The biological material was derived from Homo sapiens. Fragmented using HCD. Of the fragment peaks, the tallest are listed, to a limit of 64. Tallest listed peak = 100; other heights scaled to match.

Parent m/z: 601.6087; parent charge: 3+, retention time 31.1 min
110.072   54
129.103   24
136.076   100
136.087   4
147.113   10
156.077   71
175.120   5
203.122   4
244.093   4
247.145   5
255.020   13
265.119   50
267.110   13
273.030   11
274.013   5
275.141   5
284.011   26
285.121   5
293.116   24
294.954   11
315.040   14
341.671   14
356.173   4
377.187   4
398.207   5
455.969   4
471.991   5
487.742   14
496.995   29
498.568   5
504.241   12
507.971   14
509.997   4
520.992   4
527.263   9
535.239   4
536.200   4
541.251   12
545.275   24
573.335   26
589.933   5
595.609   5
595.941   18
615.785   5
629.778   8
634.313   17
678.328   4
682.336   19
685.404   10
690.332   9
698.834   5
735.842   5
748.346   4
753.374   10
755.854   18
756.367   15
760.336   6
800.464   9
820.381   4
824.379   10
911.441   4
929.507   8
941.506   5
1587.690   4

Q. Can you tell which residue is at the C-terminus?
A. Histidine (H)

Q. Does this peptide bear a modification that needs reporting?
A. No, none to report.

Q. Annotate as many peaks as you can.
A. 136.076 imm Y, 156.077 y1, 110.072 imm H, 265.119 a2, 545.275 y4, 293.116 b2, 682.336 y5, 595.941 prec-17^3, 755.854 y13^2, 634.313 y11^2, 341.671 y5^2, 267.110 y2-18, 504.241 y9-18^2, 824.379 b14^2, 753.374 y6, 527.263 y4-18, 690.332 y12-17^2, 629.778 b11^2, 760.336 b6-18, 698.834 y12^2, 595.609 prec-18^3, 285.121 y2, 398.207 y3, 820.381 y14^2, 536.200 b4, 244.093 int EN, 377.187 y6^2, 911.441 y8, 356.173 int AHF

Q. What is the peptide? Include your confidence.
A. YENEKNNGTAHFLEH [0.99]

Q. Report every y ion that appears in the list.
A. y1, y2, y3, y4, y5, y6, y8, y11, y12, y13 and y14.

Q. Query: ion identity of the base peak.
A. That peak, m/z 136.076, is imm Y: the immonium ion of tyrosine.

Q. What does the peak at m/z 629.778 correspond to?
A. m/z 629.778 = b11^2; the first 11 residues (YENEKNNGTAH), charge 2+.

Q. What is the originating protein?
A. Mitochondrial-processing peptidase subunit beta (PMPCB, O75439), residues 91 to 105.